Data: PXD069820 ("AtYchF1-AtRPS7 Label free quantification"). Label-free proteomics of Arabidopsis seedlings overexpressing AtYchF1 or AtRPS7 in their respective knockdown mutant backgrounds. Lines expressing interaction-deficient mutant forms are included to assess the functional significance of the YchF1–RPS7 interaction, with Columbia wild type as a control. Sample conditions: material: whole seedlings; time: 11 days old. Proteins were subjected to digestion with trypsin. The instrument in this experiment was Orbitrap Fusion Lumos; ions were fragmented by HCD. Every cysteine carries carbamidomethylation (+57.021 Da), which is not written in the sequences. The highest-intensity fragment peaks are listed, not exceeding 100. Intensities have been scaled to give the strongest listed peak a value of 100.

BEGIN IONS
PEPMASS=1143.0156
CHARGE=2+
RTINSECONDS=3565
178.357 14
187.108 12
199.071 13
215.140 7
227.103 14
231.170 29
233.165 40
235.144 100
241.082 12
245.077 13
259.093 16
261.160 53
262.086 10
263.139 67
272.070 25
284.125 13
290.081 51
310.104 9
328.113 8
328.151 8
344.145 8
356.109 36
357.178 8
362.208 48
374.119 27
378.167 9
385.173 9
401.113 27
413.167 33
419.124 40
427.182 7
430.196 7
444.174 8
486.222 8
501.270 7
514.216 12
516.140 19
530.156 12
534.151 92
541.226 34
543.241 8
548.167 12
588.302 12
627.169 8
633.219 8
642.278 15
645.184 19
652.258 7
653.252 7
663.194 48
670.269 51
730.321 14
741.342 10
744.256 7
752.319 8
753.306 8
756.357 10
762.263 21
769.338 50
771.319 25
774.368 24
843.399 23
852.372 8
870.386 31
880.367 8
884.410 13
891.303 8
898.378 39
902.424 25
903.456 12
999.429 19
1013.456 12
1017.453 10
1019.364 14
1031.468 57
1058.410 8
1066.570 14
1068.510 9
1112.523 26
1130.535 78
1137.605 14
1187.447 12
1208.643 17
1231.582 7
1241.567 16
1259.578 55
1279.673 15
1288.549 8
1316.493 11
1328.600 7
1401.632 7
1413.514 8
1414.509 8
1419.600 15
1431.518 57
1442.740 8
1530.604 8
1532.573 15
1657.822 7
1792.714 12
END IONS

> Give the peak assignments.
y2 +VL 231.17 | b2 +FI 261.16 | b3 +T 362.21 | b5 +PE 588.30 | b7 +GE 774.37 | b8 +Q 902.42 | b9 +E 1031.47 | b10 +V 1130.54 | b11 +E 1259.58 | b12 +C 1419.60 | b15 +EED 1792.71 | b7-H2O 756.36 | b8-H2O 884.41 | b9-H2O 1013.46 | b10-H2O 1112.52 | b11-H2O 1241.57 | a2 233.17 | a11 1231.58 | internal-PEG 284.13 | internal-TPE 328.15 | internal-EDV 344.15 | internal-EED-H2O 356.11 | internal-QEV 357.18 | internal-EED 374.12 | internal-DVY 378.17 | internal-TPEG 385.17 | internal-ECE-H2O 401.11 | internal-PEGE 413.17 | internal-ECE 419.12 | internal-EGEQ 444.17 | internal-EQEV 486.22 | internal-CEED 534.15 | internal-PEGEQ 541.23 | internal-ECEE 548.17 | internal-PEGEQE 670.27

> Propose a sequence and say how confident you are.
FITPEGEQEVECEEDVYVL [confident]

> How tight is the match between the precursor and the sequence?
The computed m/z is 1143.0119; the error is therefore +3.2 ppm.

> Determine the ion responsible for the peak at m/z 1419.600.
Ion: b12. m/z: 1419.600. Corresponds to the first 12 residues (FITPEGEQEVEC), charge 1+.

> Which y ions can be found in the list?
y2.